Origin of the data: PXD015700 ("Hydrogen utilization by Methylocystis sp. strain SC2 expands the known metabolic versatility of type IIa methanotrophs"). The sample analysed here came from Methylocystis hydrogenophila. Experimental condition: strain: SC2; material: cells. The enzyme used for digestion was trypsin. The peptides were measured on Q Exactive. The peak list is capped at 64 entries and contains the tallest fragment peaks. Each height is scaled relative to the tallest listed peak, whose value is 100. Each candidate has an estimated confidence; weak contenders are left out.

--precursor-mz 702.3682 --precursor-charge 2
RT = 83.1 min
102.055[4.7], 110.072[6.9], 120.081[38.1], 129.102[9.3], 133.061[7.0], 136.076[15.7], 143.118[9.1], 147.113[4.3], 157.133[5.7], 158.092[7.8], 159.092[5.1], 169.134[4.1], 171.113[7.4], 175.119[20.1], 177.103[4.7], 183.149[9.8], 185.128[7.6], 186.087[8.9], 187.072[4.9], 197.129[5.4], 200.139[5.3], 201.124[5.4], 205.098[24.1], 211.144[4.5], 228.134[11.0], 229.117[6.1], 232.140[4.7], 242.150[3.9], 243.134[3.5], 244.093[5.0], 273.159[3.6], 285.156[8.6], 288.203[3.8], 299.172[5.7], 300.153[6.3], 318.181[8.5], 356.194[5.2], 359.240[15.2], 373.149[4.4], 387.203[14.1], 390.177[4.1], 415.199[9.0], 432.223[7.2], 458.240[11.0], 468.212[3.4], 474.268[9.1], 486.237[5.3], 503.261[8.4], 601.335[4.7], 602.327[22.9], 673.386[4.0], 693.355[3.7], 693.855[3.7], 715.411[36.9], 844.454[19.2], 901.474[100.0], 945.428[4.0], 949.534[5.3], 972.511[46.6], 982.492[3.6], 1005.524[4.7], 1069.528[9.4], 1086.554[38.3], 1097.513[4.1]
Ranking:
#1 FGLNAGEIQDALR: near certain, 99%
Modifications: none
Formula: C61H98N18O20
Calculated monoisotopic mass: 1402.7205 Da
Precursor mass error: +1.0 ppm
Intensity explained: 77%
Cleavages seen: 11 of 12
Measured neutral mass: 1402.722 Da
Order not fixed by the main ion series: F1-G2
Peak labels:
175.119	y1 +R
288.203	y2 +L
359.240	y3 +A
474.268	y4 +D
602.327	y5 +Q
715.411	y6 +I
844.454	y7 +E
901.474	y8 +G
972.511	y9 +A
1086.554	y10 +N
205.098	b2 +FG
318.181	b3 +L
432.223	b4 +N
503.261	b5 +A
158.092	y1-NH3
1069.528	y10-NH3
415.199	b4-NH3
486.237	b5-NH3
177.103	a2
693.855	p-NH3^2
143.118	int. GL-CO
157.133	int. AL-CO
171.113	int. GL
185.128	int. AL
186.087	int. NA
187.072	int. GE
200.139	int. LN-CO
228.134	int. LN
242.150	int. IQ
243.134	int. EI
244.093	int. QD
285.156	int. GLN
299.172	int. LNA
300.153	int. GEI
356.194	int. GLNA
102.055	immonium E
120.081	immonium F